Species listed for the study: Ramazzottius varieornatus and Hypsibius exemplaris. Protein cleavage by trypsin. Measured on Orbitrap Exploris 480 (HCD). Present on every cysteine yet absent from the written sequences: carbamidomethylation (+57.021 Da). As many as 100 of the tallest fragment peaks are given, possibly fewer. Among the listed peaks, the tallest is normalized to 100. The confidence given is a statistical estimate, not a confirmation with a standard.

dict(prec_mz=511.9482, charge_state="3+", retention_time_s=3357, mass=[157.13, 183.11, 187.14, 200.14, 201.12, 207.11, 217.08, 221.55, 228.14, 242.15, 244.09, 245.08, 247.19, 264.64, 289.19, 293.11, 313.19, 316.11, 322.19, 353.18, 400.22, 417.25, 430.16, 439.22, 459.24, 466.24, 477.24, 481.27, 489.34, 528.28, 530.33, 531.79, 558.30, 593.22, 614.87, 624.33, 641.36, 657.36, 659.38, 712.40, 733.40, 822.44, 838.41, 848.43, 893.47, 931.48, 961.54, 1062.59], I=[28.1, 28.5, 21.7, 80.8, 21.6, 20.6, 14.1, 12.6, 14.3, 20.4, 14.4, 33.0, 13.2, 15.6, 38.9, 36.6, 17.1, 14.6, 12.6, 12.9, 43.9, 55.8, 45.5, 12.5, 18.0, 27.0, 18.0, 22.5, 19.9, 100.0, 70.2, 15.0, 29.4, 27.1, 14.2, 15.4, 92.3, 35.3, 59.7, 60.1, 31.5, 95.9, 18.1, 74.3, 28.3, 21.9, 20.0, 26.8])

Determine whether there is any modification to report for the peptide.
No reportable modification.

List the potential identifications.
KAEAQLAYELQAAK
Confidence: high, 99%

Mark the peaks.
528.28 b5 | 822.44 y7 | 641.36 b6 | 200.14 b2 | 530.33 y5 | 712.40 b7 | 659.38 y6 | 417.25 y4 | 400.22 b4 | 289.19 y3 | 293.11 internal YE | 183.11 b2-NH3 | 893.47 y8 | 201.12 y2-NH3 | 242.15 internal QL | 477.24 internal LAYE | 313.19 internal AQL | 264.64 b5++ | 624.33 b6-NH3

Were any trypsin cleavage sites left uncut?
The enzyme failed to cut after K1, giving a count of 1.